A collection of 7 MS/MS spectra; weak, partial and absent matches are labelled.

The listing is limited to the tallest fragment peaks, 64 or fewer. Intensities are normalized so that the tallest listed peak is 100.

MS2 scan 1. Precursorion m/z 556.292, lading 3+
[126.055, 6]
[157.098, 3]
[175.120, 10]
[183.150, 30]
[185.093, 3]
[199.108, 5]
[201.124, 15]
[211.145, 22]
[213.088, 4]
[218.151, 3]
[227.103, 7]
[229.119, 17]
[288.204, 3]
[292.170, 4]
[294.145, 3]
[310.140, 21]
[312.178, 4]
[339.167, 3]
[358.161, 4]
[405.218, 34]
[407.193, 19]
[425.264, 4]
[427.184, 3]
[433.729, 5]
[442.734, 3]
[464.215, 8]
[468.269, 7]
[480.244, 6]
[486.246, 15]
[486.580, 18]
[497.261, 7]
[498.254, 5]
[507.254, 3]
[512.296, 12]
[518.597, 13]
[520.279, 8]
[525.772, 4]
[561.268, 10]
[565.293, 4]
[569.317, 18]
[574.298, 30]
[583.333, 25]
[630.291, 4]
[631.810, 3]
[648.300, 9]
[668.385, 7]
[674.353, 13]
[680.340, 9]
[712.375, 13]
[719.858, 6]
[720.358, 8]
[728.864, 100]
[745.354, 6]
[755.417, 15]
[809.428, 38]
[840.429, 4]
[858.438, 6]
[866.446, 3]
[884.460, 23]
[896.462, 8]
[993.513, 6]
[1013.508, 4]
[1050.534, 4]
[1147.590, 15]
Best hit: LPPPDPGPSPEASHLR (confidence 0.99)
Backbone bonds with an ion: 15 of 15
Protein: Zinc finger protein 263 (ZNF263, O14978)
Precursor neutral mass: 1665.854 Da
Matched peaks: 728.864 is y14^2 | 809.428 is y7 | 405.218 is y7^2 | 574.298 is y11^2 | 183.150 is a2 | 583.333 is y5 | 211.145 is b2 | 310.140 is internal PPD | 407.193 is internal PPPD | 486.580 is y14^3+i | 1147.590 is y11 | 486.246 is y14^3 | 712.375 is y6 | 518.597 is y15^3 | 674.353 is b7 | 512.296 is y4 | 561.268 is internal PPPDPG | 175.120 is y1 | 680.340 is y13^2 | 520.279 is b5 | 896.462 is y8 | 464.215 is internal PPDPG | 720.358 is y14-NH3^2 | 497.261 is y9^2 | 227.103 is internal PE | 858.438 is b9 | 719.858 is y14-H2O^2 | 993.513 is y9 | 199.108 is internal PE-CO | 425.264 is y3 | 840.429 is b9-H2O | 565.293 is y11-H2O^2 | 213.088 is internal PD | 292.170 is y5^2 | 525.772 is y10^2 | 1050.534 is y10 | 288.204 is y2 | 339.167 is internal PGPS | 157.098 is internal PS-CO | 185.093 is internal PS | 631.810 is y12^2

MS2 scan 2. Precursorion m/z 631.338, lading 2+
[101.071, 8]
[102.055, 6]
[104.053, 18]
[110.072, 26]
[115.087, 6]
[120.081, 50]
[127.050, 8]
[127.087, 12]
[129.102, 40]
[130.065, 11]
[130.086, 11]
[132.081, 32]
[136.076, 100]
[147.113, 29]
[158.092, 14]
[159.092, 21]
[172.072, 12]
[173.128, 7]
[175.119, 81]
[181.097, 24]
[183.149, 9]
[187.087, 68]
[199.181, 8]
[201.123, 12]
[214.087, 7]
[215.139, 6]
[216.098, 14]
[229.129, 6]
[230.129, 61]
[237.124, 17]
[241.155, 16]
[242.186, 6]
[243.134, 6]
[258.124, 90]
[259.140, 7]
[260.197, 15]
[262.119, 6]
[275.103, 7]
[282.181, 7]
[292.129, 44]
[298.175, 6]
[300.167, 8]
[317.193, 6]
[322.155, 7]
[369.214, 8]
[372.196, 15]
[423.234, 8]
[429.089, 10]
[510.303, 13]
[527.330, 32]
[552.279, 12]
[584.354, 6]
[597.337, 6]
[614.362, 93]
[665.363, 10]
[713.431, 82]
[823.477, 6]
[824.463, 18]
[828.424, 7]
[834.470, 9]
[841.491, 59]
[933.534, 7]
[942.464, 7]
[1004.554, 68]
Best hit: AWYQVSPLAAR (confidence 0.99)
Backbone bonds with an ion: 7 of 10
Protein: Translocator protein (TSPO, P30536)
Precursor neutral mass: 1260.661 Da
Matched peaks: 136.076 is imm(Y) | 614.362 is y6 | 258.124 is b2 | 713.431 is y7 | 175.119 is y1 | 1004.554 is y9 | 230.129 is a2 | 841.491 is y8 | 292.129 is internal YQ | 527.330 is y5 | 159.092 is imm(W) | 824.463 is y8-NH3 | 158.092 is y1-NH3 | 510.303 is y5-NH3 | 101.071 is imm(Q) | 369.214 is internal SPLA | 300.167 is y3-NH3 | 282.181 is internal PLA | 823.477 is y8-H2O | 597.337 is y6-NH3 | 298.175 is internal SPL | 229.129 is y2-NH3 | 317.193 is y3

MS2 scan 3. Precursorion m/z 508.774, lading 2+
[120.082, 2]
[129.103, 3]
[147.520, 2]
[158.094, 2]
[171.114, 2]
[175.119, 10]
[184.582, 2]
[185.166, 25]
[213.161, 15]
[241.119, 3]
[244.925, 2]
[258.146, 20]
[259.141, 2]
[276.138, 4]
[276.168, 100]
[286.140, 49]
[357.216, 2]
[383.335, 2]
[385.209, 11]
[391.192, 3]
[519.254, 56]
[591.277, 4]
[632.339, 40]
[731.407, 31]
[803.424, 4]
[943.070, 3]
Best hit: no confident match
Precursor neutral mass: 1015.533 Da

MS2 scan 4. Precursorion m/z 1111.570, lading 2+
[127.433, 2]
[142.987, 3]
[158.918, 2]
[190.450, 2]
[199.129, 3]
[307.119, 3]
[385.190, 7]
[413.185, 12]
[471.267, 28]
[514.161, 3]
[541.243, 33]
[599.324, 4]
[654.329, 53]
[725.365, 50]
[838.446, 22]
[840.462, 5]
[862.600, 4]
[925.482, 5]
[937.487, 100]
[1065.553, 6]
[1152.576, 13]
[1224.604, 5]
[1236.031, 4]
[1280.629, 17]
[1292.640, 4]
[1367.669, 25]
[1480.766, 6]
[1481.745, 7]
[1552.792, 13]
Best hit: QGMIQLALSGASQPGPSGAPAQR (confidence 0.90)
Backbone bonds with an ion: 8 of 22
Protein: Reticulophagy regulator 3 (RETREG3, Q86VR2)
Precursor neutral mass: 2221.125 Da
Matched peaks: 937.487 is y10 | 654.329 is b6-NH3 | 725.365 is b7-NH3 | 541.243 is b5-NH3 | 471.267 is y4 | 1367.669 is y15 | 838.446 is b8-NH3 | 1280.629 is y14 | 1152.576 is y12 | 413.185 is b4-NH3 | 1065.553 is y11 | 1480.766 is y16 | 925.482 is b9-NH3 | 599.324 is y6

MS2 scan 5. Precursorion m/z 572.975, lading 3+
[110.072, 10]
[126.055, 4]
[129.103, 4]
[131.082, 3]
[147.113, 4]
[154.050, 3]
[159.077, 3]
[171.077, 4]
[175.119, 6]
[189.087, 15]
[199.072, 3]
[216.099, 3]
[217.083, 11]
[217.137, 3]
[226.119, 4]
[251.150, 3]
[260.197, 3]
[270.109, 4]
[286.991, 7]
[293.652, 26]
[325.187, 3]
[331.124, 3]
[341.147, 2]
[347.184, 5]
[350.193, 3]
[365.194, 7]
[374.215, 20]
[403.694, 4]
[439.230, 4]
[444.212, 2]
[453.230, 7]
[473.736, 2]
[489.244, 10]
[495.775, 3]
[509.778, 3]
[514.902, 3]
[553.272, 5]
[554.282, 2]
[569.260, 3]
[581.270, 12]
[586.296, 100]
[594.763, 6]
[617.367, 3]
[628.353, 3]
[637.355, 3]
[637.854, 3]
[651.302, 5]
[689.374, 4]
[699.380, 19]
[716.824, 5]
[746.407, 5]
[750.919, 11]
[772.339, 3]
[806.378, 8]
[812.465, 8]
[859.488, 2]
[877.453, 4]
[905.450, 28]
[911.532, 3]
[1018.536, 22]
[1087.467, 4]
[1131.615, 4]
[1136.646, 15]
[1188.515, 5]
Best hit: SENIHPQVLLPDQAR (confidence 0.99)
Backbone bonds with an ion: 11 of 14
Protein: Zinc finger protein 263 (ZNF263, O14978)
Precursor neutral mass: 1715.903 Da
Matched peaks: 586.296 is y5 | 905.450 is b8 | 293.652 is y5^2 | 1018.536 is b9 | 374.215 is y3 | 699.380 is y6 | 189.087 is a2 | 1136.646 is y10 | 581.270 is b5 | 217.083 is b2 | 750.919 is y13^2 | 489.244 is y4 | 110.072 is imm(H) | 806.378 is b7 | 812.465 is y7 | 453.230 is b8^2 | 365.194 is internal NIH | 175.119 is y1 | 553.272 is a5 | 877.453 is a8 | 226.119 is internal PQ | 1131.615 is b10 | 403.694 is b7^2 | 251.150 is internal IH | 628.353 is y11-H2O^2 | 911.532 is y8 | 637.854 is y11^2+i | 325.187 is internal PQV | 637.355 is y11^2 | 199.072 is b2-H2O | 350.193 is y6^2 | 331.124 is b3 | 444.212 is b4 | 341.147 is internal PDQ

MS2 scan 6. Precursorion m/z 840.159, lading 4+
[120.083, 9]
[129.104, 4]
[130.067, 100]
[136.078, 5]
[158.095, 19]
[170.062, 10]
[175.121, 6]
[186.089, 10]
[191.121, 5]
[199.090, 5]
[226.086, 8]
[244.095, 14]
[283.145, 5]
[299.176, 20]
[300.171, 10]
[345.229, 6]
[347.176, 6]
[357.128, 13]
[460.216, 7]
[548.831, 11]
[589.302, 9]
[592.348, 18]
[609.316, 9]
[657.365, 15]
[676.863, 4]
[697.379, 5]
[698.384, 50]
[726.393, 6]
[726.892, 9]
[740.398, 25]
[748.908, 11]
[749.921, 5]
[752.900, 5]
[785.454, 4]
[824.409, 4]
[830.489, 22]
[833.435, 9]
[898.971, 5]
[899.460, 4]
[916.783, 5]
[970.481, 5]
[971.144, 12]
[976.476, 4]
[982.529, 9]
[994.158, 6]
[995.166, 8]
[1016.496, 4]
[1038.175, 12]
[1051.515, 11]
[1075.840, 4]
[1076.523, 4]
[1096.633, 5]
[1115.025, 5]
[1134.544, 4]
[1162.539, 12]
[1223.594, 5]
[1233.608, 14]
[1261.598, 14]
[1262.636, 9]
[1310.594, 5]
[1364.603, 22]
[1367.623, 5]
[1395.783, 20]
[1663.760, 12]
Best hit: [+43.0058]-FQYVETHGEVC[+57.0215]PANWTPDSPTIKPSPAASK (confidence 0.60)
Precursor neutral mass: 3356.607 Da
Matched peaks: 698.384 is y14^2 | 740.398 is y15-NH3^2 | 1395.783 is y14 | 592.348 is y12^2 | 657.365 is y7 | 548.831 is y11^2 | 748.908 is y15^2 | 833.435 is y16-NH3^2 | 120.083 is imm(F) | 136.078 is imm(Y) | 898.971 is y17^2 | 1096.633 is y11 | 283.145 is internal PAN | 785.454 is y8 | 129.104 is y1-H2O

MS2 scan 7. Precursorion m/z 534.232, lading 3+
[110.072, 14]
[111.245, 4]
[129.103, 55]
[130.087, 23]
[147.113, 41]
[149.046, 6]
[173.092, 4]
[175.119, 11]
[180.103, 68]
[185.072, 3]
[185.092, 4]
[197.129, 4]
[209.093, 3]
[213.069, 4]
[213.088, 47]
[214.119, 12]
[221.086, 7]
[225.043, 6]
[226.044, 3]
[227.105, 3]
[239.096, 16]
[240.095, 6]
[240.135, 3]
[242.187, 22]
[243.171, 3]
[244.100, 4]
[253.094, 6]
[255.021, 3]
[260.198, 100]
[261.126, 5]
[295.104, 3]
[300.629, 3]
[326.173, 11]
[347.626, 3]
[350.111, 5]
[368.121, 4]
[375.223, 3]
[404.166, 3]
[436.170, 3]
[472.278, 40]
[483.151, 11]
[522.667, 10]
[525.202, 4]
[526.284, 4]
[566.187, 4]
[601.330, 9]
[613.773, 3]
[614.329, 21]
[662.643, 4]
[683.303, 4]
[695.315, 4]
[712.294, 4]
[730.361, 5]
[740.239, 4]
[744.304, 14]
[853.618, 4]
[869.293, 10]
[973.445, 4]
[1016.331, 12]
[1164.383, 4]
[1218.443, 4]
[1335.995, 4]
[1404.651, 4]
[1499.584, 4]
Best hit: LM[+15.9949]DDHDQEEPDLK (confidence 0.99)
Backbone bonds with an ion: 9 of 12
Protein: Protein HEXIM1 (HEXIM1, O94992)
Precursor neutral mass: 1599.674 Da
Matched peaks: 260.198 is y2 | 129.103 is y1-H2O | 147.113 is y1 | 472.278 is y4 | 130.087 is y1-NH3 | 242.187 is y2-H2O | 744.304 is y12^2 | 110.072 is imm(H) | 483.151 is internal DDHD | 326.173 is internal PDL | 601.330 is y5 | 261.126 is b2 | 730.361 is y6 | 973.445 is y8 | 197.129 is b2-CH4SO | 368.121 is internal DDH | 375.223 is y3 | 243.171 is y2-NH3 | 436.170 is b7^2

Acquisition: Source species: Homo sapiens. Fragmentation technique: HCD.